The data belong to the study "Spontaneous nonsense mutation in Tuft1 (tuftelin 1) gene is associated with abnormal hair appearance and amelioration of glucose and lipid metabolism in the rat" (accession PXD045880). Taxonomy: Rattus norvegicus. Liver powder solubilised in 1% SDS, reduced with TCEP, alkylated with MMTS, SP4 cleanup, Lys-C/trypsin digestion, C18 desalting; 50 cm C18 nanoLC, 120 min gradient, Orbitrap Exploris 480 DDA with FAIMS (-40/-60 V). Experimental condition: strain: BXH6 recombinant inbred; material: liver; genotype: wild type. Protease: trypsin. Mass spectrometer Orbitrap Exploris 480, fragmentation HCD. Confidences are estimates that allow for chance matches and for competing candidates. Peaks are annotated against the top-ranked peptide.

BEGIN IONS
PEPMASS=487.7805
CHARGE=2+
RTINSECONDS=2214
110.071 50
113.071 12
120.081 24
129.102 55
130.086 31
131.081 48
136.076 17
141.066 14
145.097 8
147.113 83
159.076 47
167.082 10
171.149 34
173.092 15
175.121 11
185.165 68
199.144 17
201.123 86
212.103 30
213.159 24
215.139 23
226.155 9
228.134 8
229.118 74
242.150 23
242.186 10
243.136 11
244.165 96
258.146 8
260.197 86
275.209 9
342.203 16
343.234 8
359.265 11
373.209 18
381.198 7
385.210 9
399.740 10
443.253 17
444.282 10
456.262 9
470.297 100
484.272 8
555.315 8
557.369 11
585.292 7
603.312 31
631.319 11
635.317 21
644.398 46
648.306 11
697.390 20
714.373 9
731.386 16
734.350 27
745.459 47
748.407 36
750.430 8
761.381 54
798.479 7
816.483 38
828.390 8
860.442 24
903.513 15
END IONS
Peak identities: 147.11 y1 +K; 244.17 y2 +P; 343.23 y3 +V; 444.28 y4 +T; 557.37 y5 +L; 644.40 y6 +S; 816.48 y8 +AT; 903.51 y9 +S; 159.08 b2 +AS; 129.10 y1-H2O; 130.09 y1-NH3; 226.16 y2-H2O; 798.48 y8-H2O; 399.74 y8-H2O(2+); 443.25 y9-H2O(2+); 141.07 b2-H2O; 212.10 b3-H2O; 131.08 a2; 373.21 int(ATSL)
Likeliest peptide: ASATSLTVPK
Confidence: almost certain
Runners-up: nothing close
Modified residues: none
Formula: C42H75N11O15
Calculated mass: 973.5444 Da
Precursor error: +2.1 ppm
Matched intensity: 34%
Cleavages seen: 8 of 9
From protein: TAP binding protein (Tapbp, A0ABK0LGP5)
Protein's organism: Rattus norvegicus
Precursor neutral mass: 973.546 Da
Residues the ladder does not order: A3-T4